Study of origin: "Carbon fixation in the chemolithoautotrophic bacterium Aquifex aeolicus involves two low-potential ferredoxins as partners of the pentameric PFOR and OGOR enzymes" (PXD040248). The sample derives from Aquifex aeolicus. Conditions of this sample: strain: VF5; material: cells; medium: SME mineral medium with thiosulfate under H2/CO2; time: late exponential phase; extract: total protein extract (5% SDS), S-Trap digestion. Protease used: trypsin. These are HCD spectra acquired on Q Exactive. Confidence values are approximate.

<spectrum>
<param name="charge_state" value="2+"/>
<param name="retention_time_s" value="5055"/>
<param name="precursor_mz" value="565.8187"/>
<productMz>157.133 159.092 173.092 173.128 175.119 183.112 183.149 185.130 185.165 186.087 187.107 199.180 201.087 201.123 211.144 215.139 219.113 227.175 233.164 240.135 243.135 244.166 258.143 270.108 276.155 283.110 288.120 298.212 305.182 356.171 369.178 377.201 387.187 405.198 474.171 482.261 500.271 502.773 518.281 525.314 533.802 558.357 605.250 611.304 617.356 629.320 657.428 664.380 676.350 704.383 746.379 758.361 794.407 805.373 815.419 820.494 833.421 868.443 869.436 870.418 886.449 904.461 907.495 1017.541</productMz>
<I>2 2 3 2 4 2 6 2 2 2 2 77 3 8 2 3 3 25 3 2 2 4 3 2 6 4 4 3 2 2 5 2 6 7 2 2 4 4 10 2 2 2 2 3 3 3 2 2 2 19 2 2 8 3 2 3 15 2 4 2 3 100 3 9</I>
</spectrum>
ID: LIAESVLEEK
P(correct): 0.99
Mods: none; Elemental formula: C50H87N11O18; Monoisotopic mass: 1129.6231 Da; Cleavages seen: 8 of 9; Protein: Uncharacterized protein aq_2085 (aq_2085, O67858); Protein positions: 44-53; Species: Aquifex aeolicus; Neutral mass: 1129.623 Da
Ions assigned:
* 157.133 = internal-IA-CO
* 173.092 = internal-AE-CO
* 185.130 = internal-IA
* 187.107 = internal-SV
* 199.180 = a2+
* 201.087 = internal-AE
* 215.139 = internal-LE-CO
* 227.175 = b2+
* 243.135 = internal-LE
* 258.143 = y2-H2O+
* 270.108 = internal-AES-H2O
* 276.155 = y2+
* 288.120 = internal-AES
* 298.212 = b3+
* 387.187 = y3-H2O+
* 405.198 = y3+
* 500.271 = y4-H2O+
* 518.281 = y4+
* 617.356 = y5+
* 704.383 = y6+
* 815.419 = y7-H2O+
* 833.421 = y7+
* 886.449 = y8-H2O+
* 904.461 = y8+
* 1017.541 = y9+